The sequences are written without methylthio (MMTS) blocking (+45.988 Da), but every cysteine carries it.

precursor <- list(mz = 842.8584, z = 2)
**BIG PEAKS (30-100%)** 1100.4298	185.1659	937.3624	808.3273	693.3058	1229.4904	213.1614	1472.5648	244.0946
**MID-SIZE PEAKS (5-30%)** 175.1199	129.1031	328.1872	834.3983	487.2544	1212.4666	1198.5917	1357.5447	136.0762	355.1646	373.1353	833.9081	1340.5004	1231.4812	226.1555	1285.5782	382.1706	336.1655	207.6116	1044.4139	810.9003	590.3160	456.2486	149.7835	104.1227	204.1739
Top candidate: VLDQEYEDGNSMER
Match confidence: 0.99
Mods: none
Formula: C68H105N19O29S
Theoretical neutral mass: 1683.7046 Da
Backbone bonds with an ion: 8 of 13
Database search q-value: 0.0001
Protein match: Uncharacterized protein YKL050C (YKL050C, P35736)
Measured neutral mass: 1683.702 Da
Order taken from the database: V1-L2, G9-E13
Explained peaks: 1100.4298 y9+, 185.1659 a2+, 937.3624 y8+, 808.3273 y7+, 693.3058 y6+, 1229.4904 y10+, 213.1614 b2+, 1472.5648 y12+, 244.0946 DQ internal, 175.1199 y1+, 328.1872 b3+, 1212.4666 y10-NH3+, 1357.5447 y11+, 136.0762 imm(Y), 373.1353 DQE internal, 1340.5004 y11-NH3+, 456.2486 b4+

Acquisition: The sample was sourced from Saccharomyces cerevisiae. The digest was prepared with trypsin.